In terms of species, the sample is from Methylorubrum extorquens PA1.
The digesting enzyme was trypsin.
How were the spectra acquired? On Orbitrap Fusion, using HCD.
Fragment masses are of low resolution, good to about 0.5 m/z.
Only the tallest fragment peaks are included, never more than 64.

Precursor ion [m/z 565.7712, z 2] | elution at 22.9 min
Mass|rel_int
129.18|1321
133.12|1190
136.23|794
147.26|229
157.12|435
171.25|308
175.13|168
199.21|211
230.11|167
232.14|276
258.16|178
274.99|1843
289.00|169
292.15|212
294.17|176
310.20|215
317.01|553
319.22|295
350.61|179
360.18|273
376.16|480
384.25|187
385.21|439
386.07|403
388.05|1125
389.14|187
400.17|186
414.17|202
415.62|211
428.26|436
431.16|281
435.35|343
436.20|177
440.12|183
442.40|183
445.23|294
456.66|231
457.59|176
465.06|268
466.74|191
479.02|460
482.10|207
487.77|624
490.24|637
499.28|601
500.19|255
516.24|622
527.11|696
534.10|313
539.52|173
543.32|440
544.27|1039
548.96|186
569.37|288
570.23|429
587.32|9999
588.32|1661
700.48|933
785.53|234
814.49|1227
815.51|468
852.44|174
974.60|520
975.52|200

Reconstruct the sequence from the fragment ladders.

Charge 2+ and m/z 565.7712 put the neutral mass of the precursor at 1129.528 Da.

y series, C-terminal residue first, counted from water plus a proton (19.018):
y1 175.13: +156.11 = R
y2 232.14: +57.01 = G
y3 319.22: +87.08 = S
y4 376.16: +56.94 = G
y5 490.24: +114.08 = N
y6 587.32: +97.08 = P
y7 700.48: +113.16 = L/I
y8 814.49: +114.01 = N
y9 974.60: +160.11 = C(+57.02)
Mass difference, last y ion to MH+: 155.94 = a gap that may be R, or G + V (this step gives no order)

Series: b; read from: N-terminus; start: a proton (1.007):
b(n) 317.01: +316.00 = a gap that may be C(+57.02) + R (this step gives no order)
b(n) 431.16: +114.15 = N
b(n) 544.27: +113.11 = L/I

Partial sequence: [155.94]C[Carbamidomethyl]NLPNGSGR. Any L could be I.

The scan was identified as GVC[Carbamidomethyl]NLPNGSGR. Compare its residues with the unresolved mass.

GV accounts for the 155.94 gap (calc. 156.090).
Total: 1129.530 Da calculated, 1129.528 Da from the precursor.

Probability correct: 99%
Fragment ions: 129.18 [a2] | 175.13 [y1] | 232.14 [y2] | 317.01 [b3] | 319.22 [y3] | 376.16 [y4] | 414.17 [b4-NH3] | 431.16 [b4] | 487.77 [y9++] | 490.24 [y5] | 516.24 [a5] | 544.27 [b5] | 569.37 [y6-H2O] | 570.23 [y6-NH3] | 587.32 [y6] | 588.32 [y6 13C] | 700.48 [y7] | 814.49 [y8] | 815.51 [y8 13C] | 974.60 [y9] | 975.52 [y9 13C]